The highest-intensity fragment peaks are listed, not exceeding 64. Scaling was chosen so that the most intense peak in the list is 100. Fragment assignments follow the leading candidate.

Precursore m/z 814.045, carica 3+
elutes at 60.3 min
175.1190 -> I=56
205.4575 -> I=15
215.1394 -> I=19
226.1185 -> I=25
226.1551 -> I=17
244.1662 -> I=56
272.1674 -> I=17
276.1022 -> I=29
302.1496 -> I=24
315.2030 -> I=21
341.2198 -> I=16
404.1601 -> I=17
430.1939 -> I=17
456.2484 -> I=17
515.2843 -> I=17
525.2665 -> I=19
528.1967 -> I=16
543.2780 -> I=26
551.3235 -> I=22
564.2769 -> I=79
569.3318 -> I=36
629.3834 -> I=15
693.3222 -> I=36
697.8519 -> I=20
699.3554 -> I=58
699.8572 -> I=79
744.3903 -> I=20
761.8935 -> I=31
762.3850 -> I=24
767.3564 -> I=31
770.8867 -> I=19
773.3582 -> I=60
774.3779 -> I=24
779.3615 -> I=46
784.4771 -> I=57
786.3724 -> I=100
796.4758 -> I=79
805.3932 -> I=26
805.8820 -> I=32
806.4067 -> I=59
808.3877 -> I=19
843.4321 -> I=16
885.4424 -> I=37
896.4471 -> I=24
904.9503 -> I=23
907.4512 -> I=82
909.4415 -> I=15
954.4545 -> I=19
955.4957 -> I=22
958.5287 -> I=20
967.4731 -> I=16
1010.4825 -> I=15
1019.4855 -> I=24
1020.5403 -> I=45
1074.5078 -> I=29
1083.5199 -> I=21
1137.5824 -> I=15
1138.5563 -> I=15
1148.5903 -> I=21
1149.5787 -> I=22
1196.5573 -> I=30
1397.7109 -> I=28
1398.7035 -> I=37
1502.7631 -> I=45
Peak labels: 175.12: y_1, 564.28: y_4, 693.32: y_5, 806.41: y_6, 907.45: y_7, 1020.54: y_8, 1148.59: y_9, 1502.76: y_12, 954.45: y_15²⁺, 276.10: b_2, 404.16: b_3, 1010.48: y_16-NH3²⁺, 1074.51: y_17-NH3²⁺
Proposed peptide: M[Oxidation]QQENM[Dioxidation]KPQEQLTLEPYER
Est. probability: 0.85
Alternatives: none
Mods: oxidation on M1 and dioxidation on M6 | Calculated monoisotopic mass: 2439.1046 Da | Explained intensity: 26% | Cleavages seen: 11 of 18 | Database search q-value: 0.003 | Organism: Homo sapiens | Order taken from the database: M1-Q2, N5-K7, P8-E10, P16-E18

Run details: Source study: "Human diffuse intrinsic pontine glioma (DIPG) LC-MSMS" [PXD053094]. The sample was prepared from Homo sapiens. Sample conditions: material: anti-Flag immunoprecipitate from whole-cell lysate; extract: Flag affinity pull-down, SDS-PAGE gel bands. Enzyme: trypsin. Peptides were fragmented with HCD and the spectra were recorded on Q Exactive HF.